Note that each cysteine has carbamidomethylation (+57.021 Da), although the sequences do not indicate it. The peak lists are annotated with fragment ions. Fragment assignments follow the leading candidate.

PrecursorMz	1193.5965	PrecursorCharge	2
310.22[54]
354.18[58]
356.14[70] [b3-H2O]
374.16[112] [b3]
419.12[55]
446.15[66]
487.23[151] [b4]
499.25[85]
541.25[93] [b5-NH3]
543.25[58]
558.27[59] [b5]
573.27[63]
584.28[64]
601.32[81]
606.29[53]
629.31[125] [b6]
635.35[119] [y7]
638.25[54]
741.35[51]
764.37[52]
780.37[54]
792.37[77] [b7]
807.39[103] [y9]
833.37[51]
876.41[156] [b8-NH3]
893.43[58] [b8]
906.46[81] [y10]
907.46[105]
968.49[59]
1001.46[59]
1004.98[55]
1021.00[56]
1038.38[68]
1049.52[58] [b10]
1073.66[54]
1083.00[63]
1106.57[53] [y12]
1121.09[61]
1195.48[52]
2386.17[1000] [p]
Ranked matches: {"NCVLAAYTGVSGSTVVGDGVAFGGK": "very likely"}
Modified residues: only the fixed ones; Calculated mass: 2385.1635 Da; Precursor error: +6.3 ppm; Explained intensity: 60%; Backbone bonds with an ion: 11 of 24; Protein: UDP-3-O-acylglucosamine N-acyltransferase (lpxD, B8GWR3); Position in protein: 255-279; Residues whose order the peaks leave open: N1-V3, G9-V10, S11-S13, T14-V15, G17-D18, G19-K25

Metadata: The biological material was derived from Caulobacter vibrioides NA1000. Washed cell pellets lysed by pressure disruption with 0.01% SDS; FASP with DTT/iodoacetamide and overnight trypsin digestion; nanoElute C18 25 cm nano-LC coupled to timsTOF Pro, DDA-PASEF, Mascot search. Conditions of this sample: strain: NA1000; material: whole cells. The digestion used trypsin. Source instrument: timsTOF Pro.